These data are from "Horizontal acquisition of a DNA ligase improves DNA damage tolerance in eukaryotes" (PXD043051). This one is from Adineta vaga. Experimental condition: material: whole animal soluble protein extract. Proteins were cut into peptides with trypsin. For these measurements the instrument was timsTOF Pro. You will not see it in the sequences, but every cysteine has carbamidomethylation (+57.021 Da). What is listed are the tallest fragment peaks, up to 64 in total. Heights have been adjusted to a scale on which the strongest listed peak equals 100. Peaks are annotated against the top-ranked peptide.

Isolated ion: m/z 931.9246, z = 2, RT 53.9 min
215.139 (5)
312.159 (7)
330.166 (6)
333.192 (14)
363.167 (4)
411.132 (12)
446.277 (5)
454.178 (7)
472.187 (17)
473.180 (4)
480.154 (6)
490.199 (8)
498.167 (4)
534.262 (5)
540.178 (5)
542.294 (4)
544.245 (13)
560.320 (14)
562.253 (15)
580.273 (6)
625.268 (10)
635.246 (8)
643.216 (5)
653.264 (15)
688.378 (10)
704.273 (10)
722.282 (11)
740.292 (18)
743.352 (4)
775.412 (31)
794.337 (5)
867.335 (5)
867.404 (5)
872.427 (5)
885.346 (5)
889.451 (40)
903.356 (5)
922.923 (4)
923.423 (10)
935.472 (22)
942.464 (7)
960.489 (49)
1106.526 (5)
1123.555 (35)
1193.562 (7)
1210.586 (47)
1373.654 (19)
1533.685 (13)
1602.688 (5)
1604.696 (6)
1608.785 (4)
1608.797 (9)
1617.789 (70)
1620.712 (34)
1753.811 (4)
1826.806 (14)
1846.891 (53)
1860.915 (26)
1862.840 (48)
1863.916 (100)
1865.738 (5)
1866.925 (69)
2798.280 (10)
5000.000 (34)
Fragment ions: 333.19 y2, 446.28 y3, 560.32 y4, 688.38 y5, 775.41 y6, 889.45 y7, 960.49 y8, 1123.56 y9, 1210.59 y10, 1373.65 y11, 1533.69 y12, 1620.71 y13, 867.40 y14(2+), 330.17 b3, 490.20 b4, 653.26 b5, 740.29 b6, 903.36 b7, 872.43 y7-17, 1106.53 y9-17, 1193.56 y10-17, 1602.69 y13-18, 312.16 b3-18, 472.19 b4-18, 635.25 b5-18, 722.28 b6-18, 885.35 b7-18, 215.14 a2, 625.27 a5, 922.92 precursor-18(2+), 1862.84 precursor, 411.13 int(SCY), 498.17 int(SCYS)
Sequence: EISCYSYANSQNLWK
Chance of being right: 0.99
Elemental formula: C82H119N21O27S
Calculated mass: 1861.8305 Da
Precursor mass error: +2.2 ppm
Explained intensity: 49%
Cleavages seen: 13 of 14
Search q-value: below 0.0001
Order not fixed by the main ion series: W14-K15